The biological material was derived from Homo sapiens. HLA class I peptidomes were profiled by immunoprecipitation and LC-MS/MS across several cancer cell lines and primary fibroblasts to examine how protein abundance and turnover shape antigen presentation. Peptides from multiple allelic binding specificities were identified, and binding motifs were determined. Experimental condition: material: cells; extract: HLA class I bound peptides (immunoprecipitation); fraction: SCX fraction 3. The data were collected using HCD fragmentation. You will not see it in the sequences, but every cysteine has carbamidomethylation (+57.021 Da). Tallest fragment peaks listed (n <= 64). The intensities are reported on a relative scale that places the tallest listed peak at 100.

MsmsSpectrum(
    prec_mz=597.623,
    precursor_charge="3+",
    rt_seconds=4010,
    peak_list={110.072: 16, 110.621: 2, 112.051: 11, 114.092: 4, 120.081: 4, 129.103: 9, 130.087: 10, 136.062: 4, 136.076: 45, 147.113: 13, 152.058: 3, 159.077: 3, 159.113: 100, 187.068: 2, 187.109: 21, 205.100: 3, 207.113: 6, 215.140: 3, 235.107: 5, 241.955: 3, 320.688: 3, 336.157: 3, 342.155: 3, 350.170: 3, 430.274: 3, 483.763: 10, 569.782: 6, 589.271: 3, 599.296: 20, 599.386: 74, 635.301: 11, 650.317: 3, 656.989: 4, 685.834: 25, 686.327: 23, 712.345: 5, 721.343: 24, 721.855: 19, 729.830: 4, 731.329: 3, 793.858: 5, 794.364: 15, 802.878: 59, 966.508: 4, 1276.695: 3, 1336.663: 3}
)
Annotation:
y1 +K	147.113
y4 +SPV	430.274
y8	966.508
y8++	483.763
y10++ +GD	569.782
y11++ +M	635.301
y12++ +T	685.834
y13++ +A	721.343
y14++ +Y	802.878
b2 +SV	187.109
b3 +Y	350.170
y1-H2O	129.103
y1-NH3	130.087
y13-H2O++	712.345
y14-H2O++	793.858
y14-NH3++	794.364
a2	159.113
YA-CO internal	207.113
YA internal	235.107
YAT internal	336.157
Imm-H	110.072
Imm-Y	136.076
Match: SVYATMGDHENRSPVK, very high, 99%
PTMs: none
Formula: C75H119N23O26S
Theoretical neutral mass: 1789.8417 Da
Share of listed intensity explained: 66%
Bonds covered: 8 of 15
Protein: Msx2-interacting protein (SPEN, Q96T58)
Residues: 1906-1921